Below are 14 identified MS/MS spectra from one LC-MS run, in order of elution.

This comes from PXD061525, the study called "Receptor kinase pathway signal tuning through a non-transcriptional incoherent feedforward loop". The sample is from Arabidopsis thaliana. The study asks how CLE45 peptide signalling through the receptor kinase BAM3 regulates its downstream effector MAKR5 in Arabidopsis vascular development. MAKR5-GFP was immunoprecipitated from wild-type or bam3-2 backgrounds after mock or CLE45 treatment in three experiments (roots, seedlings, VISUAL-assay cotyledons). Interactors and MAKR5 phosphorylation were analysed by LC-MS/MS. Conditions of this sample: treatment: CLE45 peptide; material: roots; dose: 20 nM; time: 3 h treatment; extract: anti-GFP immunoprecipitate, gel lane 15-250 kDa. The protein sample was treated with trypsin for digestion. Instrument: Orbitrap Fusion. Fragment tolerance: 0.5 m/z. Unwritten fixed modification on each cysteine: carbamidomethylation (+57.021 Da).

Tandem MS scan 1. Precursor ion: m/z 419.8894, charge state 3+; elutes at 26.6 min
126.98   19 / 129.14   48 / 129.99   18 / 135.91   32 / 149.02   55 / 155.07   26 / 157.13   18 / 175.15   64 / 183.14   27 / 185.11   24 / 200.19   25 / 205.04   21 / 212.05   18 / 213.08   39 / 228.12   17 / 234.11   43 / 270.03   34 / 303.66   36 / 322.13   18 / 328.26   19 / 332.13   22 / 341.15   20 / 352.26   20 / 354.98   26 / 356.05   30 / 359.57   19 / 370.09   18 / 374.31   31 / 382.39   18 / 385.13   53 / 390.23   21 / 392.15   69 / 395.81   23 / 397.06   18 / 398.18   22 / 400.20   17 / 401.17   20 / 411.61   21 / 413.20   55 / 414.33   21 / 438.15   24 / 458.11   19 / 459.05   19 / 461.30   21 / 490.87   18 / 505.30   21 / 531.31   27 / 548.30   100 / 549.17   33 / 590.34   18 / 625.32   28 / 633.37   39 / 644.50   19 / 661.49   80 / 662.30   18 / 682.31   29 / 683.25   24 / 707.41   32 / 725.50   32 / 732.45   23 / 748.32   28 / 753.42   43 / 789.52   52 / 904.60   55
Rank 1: RAQGPDGAISASK
Conf.: firm, 99%
Alternative assignments: nothing close
Fragment assignments:
234.11	y2
392.15	y4
505.30	y5
633.37	y7
748.32	y8
228.12	b2
413.20	b4
625.32	b6
682.31	b7
753.42	b8
200.19	a2
328.26	a3
129.14	a1 or y1-H2O
414.33	b4 isotope

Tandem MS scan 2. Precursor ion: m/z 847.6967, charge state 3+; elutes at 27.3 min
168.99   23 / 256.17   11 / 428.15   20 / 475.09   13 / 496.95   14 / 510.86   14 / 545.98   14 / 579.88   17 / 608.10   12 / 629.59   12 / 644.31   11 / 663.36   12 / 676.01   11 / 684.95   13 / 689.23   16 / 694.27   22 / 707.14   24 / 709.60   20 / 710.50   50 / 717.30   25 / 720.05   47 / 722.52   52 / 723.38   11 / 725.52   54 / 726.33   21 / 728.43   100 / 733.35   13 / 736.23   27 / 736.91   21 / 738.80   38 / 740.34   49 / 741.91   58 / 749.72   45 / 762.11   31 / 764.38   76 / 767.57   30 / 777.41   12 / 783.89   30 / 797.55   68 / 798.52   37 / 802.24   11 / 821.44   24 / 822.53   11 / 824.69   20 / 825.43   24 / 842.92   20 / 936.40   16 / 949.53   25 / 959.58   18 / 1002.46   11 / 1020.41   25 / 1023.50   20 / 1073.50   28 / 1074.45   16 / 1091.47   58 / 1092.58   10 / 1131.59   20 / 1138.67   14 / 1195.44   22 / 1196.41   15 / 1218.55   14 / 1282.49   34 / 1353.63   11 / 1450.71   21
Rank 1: MDTDKASAEAAPASGDSDVNM(ox)QDAK
Conf.: firm, 99%
Alternative assignments: nothing close
Fragment assignments:
608.10	y5
722.52	y6
821.44	y7
936.40	y8
1023.50	y9
1138.67	y10
1195.44	y11
1282.49	y12
1353.63	y13
1450.71	y14
725.52	y14++
949.53	b9
1020.41	b10
510.86	b10++
1091.47	b11
644.31	b6-H2O
1002.46	b10-H2O
1073.50	b11-H2O
723.38	y6 isotope
822.53	y7 isotope
1074.45	b11-H2O isotope
1092.58	b11 isotope
1196.41	y11 isotope

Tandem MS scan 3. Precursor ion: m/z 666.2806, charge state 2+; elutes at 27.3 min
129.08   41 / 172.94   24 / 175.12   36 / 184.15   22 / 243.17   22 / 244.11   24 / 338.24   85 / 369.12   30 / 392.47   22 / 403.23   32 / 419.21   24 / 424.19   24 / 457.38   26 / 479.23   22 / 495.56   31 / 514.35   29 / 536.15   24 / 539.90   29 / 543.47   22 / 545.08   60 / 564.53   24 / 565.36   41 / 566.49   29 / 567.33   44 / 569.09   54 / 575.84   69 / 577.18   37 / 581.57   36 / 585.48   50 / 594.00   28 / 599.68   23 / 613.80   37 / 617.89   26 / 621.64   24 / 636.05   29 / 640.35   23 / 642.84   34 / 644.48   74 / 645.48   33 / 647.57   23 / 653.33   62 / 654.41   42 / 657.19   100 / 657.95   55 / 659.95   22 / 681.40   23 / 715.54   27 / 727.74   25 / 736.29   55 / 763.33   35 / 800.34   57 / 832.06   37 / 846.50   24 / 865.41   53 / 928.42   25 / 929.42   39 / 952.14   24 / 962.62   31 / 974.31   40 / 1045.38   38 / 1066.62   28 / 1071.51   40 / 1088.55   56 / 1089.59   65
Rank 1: GSGSNEM(ox)SYVER
Conf.: firm, 99%
Alternative assignments: nothing close
Fragment assignments:
175.12	y1
653.33	y5
800.34	y6
929.42	y7
184.15	b3-H2O
514.35	b6-H2O
403.23	y3 or b5
657.19	parent-H2O++

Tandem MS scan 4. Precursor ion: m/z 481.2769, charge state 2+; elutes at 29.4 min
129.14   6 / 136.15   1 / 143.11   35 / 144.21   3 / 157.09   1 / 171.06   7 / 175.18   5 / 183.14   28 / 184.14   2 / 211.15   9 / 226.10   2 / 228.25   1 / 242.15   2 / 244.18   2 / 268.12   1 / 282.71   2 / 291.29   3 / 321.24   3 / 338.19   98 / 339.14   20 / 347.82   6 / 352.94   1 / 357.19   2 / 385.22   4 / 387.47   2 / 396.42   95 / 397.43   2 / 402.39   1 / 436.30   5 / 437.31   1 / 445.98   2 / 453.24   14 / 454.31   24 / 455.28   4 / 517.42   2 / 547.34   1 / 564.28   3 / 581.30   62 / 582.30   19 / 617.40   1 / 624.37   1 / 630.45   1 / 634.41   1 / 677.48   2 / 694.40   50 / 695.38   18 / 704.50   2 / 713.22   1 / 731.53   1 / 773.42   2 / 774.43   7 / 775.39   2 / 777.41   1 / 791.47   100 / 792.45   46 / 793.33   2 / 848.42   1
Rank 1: AVPLKDYR
Conf.: firm, 99%
Alternative assignments: nothing close
Fragment assignments:
175.18	y1
338.19	y2
453.24	y3
581.30	y4
291.29	y4++
694.40	y5
347.82	y5++
791.47	y6
396.42	y6++
445.98	y7++
171.06	b2
321.24	y2-NH3
564.28	y4-NH3
677.48	y5-NH3
774.43	y6-NH3
143.11	a2
582.30	y4 isotope
695.38	y5 isotope
775.39	y6-NH3 isotope
792.45	y6 isotope

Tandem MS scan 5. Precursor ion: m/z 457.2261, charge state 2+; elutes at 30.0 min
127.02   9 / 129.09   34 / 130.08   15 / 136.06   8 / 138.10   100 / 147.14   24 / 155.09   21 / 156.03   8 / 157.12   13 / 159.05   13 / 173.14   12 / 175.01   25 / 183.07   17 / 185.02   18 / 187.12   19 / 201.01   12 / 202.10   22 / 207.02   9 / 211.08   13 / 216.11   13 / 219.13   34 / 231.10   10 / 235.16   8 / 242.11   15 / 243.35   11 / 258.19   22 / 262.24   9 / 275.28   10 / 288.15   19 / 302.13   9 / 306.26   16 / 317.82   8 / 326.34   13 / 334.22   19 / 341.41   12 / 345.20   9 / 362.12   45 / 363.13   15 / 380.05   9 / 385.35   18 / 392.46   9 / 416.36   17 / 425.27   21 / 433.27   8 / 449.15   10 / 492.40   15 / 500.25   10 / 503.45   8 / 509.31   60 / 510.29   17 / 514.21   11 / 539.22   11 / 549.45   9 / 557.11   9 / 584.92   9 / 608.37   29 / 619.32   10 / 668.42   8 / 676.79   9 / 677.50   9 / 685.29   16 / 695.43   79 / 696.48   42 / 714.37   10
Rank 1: AM(ox)SVFSQK
Conf.: firm, 99%
Alternative assignments: nothing close
Fragment assignments:
147.14	y1
275.28	y2
362.12	y3
509.31	y4
608.37	y5
695.43	y6
219.13	b2
306.26	b3
129.09	y1-H2O
258.19	y2-NH3
345.20	y3-NH3
288.15	b3-H2O
363.13	y3 isotope
510.29	y4 isotope
696.48	y6 isotope

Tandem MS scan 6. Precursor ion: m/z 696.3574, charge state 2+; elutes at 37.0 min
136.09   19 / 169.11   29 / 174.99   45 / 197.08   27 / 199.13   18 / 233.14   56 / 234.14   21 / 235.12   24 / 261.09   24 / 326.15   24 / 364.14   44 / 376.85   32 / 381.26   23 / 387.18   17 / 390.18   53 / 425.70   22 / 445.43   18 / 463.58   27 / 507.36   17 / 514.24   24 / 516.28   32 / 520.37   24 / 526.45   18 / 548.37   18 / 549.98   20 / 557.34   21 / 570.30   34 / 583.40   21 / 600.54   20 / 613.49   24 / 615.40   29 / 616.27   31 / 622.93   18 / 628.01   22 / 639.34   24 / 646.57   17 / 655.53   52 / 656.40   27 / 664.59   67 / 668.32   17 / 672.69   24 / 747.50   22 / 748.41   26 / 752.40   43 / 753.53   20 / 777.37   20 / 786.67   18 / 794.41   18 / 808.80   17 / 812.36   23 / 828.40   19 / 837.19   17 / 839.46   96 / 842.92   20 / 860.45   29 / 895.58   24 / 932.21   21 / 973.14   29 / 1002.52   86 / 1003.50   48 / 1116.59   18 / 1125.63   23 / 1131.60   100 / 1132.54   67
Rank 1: M(ox)LEYSHVEVLR
Conf.: good, 90%
Alternative assignments: nothing close
Fragment assignments:
174.99	y1
387.18	y3
516.28	y4
615.40	y5
752.40	y6
376.85	y6++
839.46	y7
1002.52	y8
1131.60	y9
622.93	y10++
261.09	b2
390.18	b3
777.37	b6
233.14	a2
136.09	Y immonium
753.53	y6 isotope
1003.50	y8 isotope
1132.54	y9 isotope

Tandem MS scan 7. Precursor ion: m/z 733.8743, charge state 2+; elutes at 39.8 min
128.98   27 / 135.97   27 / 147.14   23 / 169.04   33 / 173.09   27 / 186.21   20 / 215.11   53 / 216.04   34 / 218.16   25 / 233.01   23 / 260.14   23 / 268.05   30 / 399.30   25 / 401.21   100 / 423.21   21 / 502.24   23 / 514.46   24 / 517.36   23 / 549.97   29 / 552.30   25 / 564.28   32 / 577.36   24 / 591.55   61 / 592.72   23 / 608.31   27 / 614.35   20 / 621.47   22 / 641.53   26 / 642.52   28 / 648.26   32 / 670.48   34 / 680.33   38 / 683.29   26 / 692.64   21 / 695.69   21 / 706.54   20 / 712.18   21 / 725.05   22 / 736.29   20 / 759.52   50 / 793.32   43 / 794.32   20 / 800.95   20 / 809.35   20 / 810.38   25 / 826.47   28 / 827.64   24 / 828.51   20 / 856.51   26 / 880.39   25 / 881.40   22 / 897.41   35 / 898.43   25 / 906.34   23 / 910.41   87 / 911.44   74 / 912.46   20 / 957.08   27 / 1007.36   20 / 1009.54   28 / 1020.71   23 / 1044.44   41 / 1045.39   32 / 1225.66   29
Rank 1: EITNVTEYDAIAK
Conf.: good, 90%
Alternative assignments: nothing close
Fragment assignments:
147.14	y1
218.16	y2
517.36	y5
680.33	y6
809.35	y7
910.41	y8
1009.54	y9
215.11	a2
725.05	parent-H2O++
135.97	Y immonium

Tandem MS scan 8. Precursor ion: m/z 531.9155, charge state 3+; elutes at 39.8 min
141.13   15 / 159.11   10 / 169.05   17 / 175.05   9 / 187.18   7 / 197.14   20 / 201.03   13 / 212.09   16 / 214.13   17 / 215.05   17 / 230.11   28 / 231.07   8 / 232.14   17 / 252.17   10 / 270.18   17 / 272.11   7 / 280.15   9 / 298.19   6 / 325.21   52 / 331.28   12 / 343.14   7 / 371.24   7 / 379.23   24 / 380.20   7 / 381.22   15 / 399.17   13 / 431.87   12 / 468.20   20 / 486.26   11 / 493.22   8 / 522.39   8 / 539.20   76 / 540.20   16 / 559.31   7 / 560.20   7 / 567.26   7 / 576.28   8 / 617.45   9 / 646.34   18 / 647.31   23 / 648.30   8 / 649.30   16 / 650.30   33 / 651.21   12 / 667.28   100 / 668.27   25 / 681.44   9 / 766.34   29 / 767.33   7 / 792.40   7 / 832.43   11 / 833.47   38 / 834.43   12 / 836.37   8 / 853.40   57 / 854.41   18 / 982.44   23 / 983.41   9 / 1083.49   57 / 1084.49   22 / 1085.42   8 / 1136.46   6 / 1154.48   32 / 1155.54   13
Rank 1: (ac)-ATQPATESVQCFGR
Conf.: firm, 99%
Alternative assignments: nothing close
Fragment assignments:
175.05	y1
232.14	y2
379.23	y3
539.20	y4
270.18	y4++
667.28	y5
766.34	y6
853.40	y7
982.44	y8
1083.49	y9
1154.48	y10
343.14	b3
371.24	b7++
214.13	y2-H2O
649.30	y5-H2O
650.30	y5-NH3
836.37	y7-NH3
1136.46	y10-H2O
617.45	y11-H2O++
197.14	b2-H2O
325.21	b3-H2O
493.22	b5-H2O
187.18	a2
380.20	y3 isotope
540.20	y4 isotope
651.21	y5-NH3 isotope
668.27	y5 isotope
767.33	y6 isotope
854.41	y7 isotope
983.41	y8 isotope
1084.49	y9 isotope
1155.54	y10 isotope

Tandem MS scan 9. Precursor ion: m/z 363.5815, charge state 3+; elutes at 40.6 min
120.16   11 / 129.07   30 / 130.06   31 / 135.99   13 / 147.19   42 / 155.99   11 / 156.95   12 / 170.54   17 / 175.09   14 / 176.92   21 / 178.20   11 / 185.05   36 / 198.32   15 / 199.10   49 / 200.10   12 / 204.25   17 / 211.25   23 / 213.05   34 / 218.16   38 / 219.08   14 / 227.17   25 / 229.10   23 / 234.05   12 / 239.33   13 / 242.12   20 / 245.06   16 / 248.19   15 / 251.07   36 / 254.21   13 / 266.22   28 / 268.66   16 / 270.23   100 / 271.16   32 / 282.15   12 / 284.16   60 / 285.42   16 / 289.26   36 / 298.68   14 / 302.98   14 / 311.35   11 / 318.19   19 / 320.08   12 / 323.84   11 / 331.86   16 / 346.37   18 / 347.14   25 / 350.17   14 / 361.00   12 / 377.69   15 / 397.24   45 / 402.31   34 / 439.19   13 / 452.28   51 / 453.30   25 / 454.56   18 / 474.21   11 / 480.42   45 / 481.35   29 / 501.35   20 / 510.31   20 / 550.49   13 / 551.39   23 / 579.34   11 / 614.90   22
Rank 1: RLPLVILHK
Conf.: good, 95%
Alternative assignments: nothing close
Fragment assignments:
147.19	y1
284.16	y2
397.24	y3
510.31	y4
270.23	b2
480.42	b4
579.34	b5
266.22	y2-H2O

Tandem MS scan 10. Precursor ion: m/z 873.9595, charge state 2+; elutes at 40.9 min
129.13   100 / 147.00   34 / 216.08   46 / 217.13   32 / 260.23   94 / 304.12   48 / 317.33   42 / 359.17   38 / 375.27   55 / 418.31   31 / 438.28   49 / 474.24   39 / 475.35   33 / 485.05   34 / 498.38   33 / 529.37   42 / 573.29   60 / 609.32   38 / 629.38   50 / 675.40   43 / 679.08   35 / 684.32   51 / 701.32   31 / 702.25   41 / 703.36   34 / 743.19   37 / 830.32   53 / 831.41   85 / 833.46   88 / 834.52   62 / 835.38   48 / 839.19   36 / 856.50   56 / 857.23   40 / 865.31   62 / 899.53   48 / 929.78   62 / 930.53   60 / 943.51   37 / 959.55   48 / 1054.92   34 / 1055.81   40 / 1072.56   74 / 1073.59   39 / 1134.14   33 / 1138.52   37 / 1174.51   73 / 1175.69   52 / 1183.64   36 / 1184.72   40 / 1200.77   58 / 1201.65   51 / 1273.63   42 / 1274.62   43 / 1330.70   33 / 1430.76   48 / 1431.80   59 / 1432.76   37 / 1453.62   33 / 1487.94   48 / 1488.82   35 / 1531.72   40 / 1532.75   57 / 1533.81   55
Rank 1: SKTTEQLQEEVVDLK
Conf.: firm, 99%
Alternative assignments: nothing close
Fragment assignments:
147.00	y1
260.23	y2
375.27	y3
474.24	y4
573.29	y5
702.25	y6
831.41	y7
959.55	y8
1072.56	y9
1200.77	y10
1430.76	y12
1531.72	y13
830.32	y14++
216.08	b2
317.33	b3
418.31	b4
675.40	b6
1174.51	b10
1273.63	b11
129.13	y1-H2O
865.31	parent-H2O++
1073.59	y9 isotope
1175.69	b10 isotope
1201.65	y10 isotope

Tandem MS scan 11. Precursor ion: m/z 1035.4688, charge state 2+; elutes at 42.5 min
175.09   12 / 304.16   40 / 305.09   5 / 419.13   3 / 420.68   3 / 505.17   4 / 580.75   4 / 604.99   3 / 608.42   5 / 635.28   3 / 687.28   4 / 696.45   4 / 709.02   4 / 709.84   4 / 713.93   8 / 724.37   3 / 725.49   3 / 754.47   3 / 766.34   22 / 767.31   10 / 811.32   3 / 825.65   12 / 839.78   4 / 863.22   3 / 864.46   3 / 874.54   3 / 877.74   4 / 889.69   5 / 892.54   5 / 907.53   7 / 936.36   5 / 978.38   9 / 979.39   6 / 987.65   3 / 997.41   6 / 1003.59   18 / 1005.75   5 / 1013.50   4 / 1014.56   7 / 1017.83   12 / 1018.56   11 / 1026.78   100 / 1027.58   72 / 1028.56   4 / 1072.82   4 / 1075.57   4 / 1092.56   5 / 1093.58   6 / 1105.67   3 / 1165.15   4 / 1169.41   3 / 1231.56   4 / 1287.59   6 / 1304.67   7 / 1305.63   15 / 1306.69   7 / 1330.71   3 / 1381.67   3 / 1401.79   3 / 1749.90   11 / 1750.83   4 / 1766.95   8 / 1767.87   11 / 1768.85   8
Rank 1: QYETMAVLRPDMSEDER
Conf.: firm, 99%
Alternative assignments: nothing close
Fragment assignments:
175.09	y1
304.16	y2
419.13	y3
766.34	y6
978.38	y8
825.65	y14++
724.37	b6
936.36	b8
1092.56	b9
1304.67	b11
505.17	b4-NH3
1075.57	b9-NH3
1287.59	b11-NH3
1749.90	b15-NH3
696.45	a6
1026.78	parent-H2O++
767.31	y6 isotope
979.39	y8 isotope
1750.83	b15-NH3 isotope

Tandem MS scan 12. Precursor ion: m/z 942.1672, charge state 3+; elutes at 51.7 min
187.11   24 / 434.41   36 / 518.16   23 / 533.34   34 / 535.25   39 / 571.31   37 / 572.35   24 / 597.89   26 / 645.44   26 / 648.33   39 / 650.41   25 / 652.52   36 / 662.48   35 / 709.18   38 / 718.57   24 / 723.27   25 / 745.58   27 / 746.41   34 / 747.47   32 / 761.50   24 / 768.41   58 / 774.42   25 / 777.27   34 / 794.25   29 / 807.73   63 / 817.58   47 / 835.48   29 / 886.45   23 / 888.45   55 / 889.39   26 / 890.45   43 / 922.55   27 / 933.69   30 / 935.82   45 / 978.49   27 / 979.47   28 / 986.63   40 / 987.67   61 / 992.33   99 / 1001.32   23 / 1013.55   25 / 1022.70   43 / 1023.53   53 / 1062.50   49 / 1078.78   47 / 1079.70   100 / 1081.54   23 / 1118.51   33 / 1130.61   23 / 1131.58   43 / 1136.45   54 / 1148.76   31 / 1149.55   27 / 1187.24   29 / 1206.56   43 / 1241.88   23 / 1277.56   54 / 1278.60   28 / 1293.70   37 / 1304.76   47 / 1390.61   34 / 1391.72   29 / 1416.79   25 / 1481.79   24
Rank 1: LNLHGIVSVESATLLEEEEVEVSVTK
Conf.: firm, 99%
Alternative assignments: nothing close
Fragment assignments:
434.41	y4
533.34	y5
662.48	y6
761.50	y7
890.45	y8
1277.56	y11
1390.61	y12
535.25	b5
648.33	b6
1062.50	b10
774.42	b15++
1130.61	y10-H2O
518.16	b5-NH3
1131.58	b11-H2O
1416.79	b14-H2O
1023.53	b19-H2O++
1187.24	b22-H2O++
1278.60	y11 isotope
1391.72	y12 isotope

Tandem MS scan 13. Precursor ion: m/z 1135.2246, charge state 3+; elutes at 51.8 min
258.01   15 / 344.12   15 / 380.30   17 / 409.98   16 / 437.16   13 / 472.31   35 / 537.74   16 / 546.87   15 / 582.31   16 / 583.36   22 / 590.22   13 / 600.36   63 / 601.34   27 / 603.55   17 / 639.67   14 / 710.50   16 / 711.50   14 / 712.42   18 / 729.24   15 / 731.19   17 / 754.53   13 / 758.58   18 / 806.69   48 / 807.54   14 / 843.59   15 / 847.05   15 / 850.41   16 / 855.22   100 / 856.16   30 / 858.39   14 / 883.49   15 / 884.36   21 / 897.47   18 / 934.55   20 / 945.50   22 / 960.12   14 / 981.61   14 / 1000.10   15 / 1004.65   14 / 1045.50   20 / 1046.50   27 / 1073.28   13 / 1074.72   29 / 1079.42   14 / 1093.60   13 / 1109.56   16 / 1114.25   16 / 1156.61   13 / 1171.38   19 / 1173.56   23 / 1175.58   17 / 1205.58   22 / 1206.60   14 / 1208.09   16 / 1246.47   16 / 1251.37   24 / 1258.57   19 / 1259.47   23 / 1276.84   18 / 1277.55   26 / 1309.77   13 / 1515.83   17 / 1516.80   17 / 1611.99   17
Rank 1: EHIPDGLDGSALAMACGPPPMIQFAVQPNLEK
Conf.: good, 90%
Alternative assignments: nothing close
Fragment assignments:
600.36	y5
1045.50	y9
1173.56	y10
1611.99	y14
806.69	y14++
855.22	y15++
883.49	y16++
380.30	b3
934.55	b9
546.87	b11++
1205.58	b12
603.55	b12++
945.50	b19++
582.31	y5-H2O
583.36	y5-NH3
710.50	y6-H2O
1258.57	b13-H2O
1156.61	y21++ or y10-NH3
601.34	y5 isotope
1206.60	b12 isotope

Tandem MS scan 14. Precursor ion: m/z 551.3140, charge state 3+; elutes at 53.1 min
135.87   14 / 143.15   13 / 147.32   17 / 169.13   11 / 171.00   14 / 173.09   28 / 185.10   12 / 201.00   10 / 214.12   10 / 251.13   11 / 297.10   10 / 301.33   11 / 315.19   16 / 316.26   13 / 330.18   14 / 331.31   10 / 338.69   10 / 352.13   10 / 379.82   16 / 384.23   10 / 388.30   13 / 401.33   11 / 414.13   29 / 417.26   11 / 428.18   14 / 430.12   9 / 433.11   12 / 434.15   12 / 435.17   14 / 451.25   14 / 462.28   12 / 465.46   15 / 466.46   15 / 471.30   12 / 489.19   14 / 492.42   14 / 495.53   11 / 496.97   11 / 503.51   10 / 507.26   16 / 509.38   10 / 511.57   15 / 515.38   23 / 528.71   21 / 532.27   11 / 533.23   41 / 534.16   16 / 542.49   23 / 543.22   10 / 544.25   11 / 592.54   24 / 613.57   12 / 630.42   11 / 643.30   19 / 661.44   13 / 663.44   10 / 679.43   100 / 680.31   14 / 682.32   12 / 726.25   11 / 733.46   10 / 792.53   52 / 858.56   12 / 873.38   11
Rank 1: SLNVFSLVISGTSSLK
Conf.: firm, 99%
Alternative assignments: nothing close
Fragment assignments:
147.32	y1
434.15	y4
592.54	y6
679.43	y7
792.53	y8
315.19	b3
630.42	b6-H2O
680.31	y7 isotope